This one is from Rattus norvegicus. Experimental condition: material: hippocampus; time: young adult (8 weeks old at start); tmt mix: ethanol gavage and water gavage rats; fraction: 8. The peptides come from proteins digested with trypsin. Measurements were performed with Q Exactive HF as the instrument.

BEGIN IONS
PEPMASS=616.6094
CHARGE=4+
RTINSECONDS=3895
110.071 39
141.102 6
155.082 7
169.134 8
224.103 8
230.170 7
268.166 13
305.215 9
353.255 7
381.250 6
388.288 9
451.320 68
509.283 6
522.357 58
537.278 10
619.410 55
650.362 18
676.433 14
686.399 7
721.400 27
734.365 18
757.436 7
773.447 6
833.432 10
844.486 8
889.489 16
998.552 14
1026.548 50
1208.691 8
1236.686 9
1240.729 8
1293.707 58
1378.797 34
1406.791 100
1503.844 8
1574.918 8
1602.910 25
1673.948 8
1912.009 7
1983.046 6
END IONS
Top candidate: TGLQHLAPAHPLGLPVANGPAK[TMTpro]
Probability correct: 99%
Modifications: a TMTpro tag on K22
Elemental formula: C106[13C]7H184N30[15N]2O29
Calculated monoisotopic mass: 2462.4083 Da
Backbone bonds with an ion: 15 of 21
Source protein: Diacylglycerol kinase iota (Dgki, F1MAB7)
Position in protein: 135-156
Protein's organism: Rattus norvegicus
Precursor neutral mass: 2462.408 Da
Order taken from the database: T1-H5, P8-A9, P11-L12
Interpreted peaks: 110.07 -> imm H | 155.08 -> GP internal | 268.17 -> PLG internal | 305.22 -> tag ion | 381.25 -> PLGL internal | 451.32 -> y1 | 509.28 -> a5 | 522.36 -> y2 | 537.28 -> b5 | 619.41 -> y3 | 650.36 -> b6 | 676.43 -> y4 | 721.40 -> b7 | 773.45 -> y5-NH3 | 844.49 -> y6-NH3 | 889.49 -> b9 | 998.55 -> a10 | 1026.55 -> b10 | 1208.69 -> a12 | 1236.69 -> b12 | 1293.71 -> b13 | 1378.80 -> a14 | 1406.79 -> b14 | 1503.84 -> b15 | 1574.92 -> a16 | 1602.91 -> b16 | 1673.95 -> b17